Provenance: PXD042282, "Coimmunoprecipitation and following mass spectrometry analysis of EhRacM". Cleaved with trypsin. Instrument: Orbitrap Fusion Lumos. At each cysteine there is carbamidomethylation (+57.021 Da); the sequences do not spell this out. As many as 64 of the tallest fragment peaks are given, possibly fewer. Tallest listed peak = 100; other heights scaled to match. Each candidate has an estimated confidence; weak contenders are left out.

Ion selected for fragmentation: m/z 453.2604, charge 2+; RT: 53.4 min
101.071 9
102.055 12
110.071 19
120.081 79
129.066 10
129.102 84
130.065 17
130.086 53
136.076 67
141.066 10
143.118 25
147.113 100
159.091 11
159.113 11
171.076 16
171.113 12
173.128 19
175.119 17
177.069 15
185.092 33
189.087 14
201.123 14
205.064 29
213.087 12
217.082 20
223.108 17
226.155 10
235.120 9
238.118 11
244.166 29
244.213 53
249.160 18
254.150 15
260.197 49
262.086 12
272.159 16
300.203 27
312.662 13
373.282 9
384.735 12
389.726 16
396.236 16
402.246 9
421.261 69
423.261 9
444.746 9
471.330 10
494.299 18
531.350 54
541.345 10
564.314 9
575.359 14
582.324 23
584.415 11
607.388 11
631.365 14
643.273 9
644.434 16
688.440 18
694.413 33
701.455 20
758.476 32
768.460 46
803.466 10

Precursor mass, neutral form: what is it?
In daltons, 904.506, from (m/z − 1.00728) × 2.

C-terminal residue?
Lysine (K).

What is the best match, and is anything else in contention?
M(ox)GGIGTLLK
Assignment confidence: very high, 99%

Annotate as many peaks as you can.
147.11 -> y1; 260.20 -> y2; 373.28 -> y3; 531.35 -> y5; 644.43 -> y6; 701.46 -> y7; 758.48 -> y8; 205.06 -> b2; 262.09 -> b3; 129.10 -> y1-H2O; 130.09 -> y1-NH3; 141.07 -> b2-CH4SO; 582.32 -> b7-CH4SO; 177.07 -> a2; 421.26 -> precursor-CH4SO++; 444.75 -> precursor-NH3++; 254.15 -> int. IGT-H2O; 272.16 -> int. IGT

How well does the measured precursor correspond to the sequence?
The theoretical value, m/z 453.2599, yields a relative error of +1.2 ppm.